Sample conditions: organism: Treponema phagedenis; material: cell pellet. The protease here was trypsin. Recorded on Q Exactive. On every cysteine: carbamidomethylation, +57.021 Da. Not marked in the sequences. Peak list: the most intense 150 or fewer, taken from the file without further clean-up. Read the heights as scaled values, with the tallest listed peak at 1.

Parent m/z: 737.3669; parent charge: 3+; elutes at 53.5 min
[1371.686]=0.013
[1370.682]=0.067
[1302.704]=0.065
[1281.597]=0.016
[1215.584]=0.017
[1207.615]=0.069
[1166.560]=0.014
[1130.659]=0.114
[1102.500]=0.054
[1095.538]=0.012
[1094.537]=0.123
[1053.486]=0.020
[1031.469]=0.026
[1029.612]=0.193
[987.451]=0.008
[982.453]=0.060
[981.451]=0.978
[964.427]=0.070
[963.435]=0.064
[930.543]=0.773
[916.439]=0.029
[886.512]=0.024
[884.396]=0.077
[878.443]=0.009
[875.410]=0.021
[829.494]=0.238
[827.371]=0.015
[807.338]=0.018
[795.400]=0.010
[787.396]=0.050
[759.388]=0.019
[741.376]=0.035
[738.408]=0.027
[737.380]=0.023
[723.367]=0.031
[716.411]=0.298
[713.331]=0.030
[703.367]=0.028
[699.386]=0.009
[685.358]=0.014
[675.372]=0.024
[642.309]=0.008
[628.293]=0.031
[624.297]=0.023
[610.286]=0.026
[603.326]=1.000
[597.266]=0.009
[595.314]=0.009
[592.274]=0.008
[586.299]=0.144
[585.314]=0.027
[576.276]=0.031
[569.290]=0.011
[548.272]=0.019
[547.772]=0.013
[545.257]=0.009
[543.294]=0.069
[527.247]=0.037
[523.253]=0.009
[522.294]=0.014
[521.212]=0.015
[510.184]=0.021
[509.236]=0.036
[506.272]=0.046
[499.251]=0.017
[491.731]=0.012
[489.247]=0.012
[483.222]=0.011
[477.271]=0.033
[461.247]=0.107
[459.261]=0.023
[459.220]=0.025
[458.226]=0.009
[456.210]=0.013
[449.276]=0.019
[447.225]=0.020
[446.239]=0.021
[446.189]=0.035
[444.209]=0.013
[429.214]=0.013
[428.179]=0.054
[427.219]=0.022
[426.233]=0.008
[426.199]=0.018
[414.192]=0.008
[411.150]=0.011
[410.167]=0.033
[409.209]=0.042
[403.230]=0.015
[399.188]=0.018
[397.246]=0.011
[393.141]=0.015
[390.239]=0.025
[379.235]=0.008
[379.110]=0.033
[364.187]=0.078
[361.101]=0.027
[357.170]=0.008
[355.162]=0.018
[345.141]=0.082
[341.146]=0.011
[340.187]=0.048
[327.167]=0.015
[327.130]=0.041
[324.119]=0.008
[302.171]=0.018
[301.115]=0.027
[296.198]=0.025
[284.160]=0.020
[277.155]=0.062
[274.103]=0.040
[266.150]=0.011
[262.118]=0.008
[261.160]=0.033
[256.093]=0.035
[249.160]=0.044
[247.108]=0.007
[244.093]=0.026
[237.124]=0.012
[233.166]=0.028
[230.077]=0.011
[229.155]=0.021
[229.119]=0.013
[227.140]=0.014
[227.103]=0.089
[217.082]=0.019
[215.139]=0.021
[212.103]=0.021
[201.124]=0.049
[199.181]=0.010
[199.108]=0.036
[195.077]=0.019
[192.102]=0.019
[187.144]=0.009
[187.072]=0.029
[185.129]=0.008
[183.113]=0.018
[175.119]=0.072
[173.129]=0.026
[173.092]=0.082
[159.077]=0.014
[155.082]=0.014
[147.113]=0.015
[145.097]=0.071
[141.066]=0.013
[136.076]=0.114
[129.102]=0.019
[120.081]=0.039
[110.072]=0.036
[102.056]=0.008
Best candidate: ADNPELSIYIIPGNHDSAQR
Confidence: 99%
Mods: none; Calculated mass: 2209.0764 Da; Error: +1.1 ppm; Share of listed intensity explained: 32%; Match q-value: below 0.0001; Measured neutral mass: 2209.079 Da; Residues the ladder does not order: A1-D2, P4-I8, S17-Q19
Matched peaks: immonium E 102.056 | immonium H 110.072 | immonium Y 136.076 | a2 159.077 | y1 175.119 | b2 187.072 | internal-DSA-H2O 256.093 | internal-DSA 274.103 | b3 301.115 | internal-DNP 327.130 | internal-PEL 340.187 | internal-NPE 341.146 | y6++ 357.170 | internal-SIY 364.187 | internal-IYI 390.239 | y7++ 414.192 | internal-PELS 427.219 | y4 461.247 | internal-LSIY 477.271 | b5-NH3 510.184 | internal-PGNHD 521.212 | y10++ 547.772 | y5 576.276 | y11-H2O++ 595.314 | internal-PELSIY 703.367 | y6 713.331 | y7 827.371 | y8 884.396 | y9-H2O 963.435 | y9-NH3 964.427 | y9 981.451 | y9 isotope 982.453 | y10 1094.537 | y10 isotope 1095.538 | y11 1207.615 | y12 1370.682 | y12 isotope 1371.686
Another precursor seems to contribute: TAGDTVTLIPPAYR, 2+, precursor 737.90. Ions: b2 173.092 | b4 345.141 | b5 446.189 | y4 506.272 | b6 545.257 | y5 603.326 | y6 716.411 | b8 759.388 | y7 829.494 | y8 930.543 | y9 1029.612 | y10 1130.659 | y12 1302.704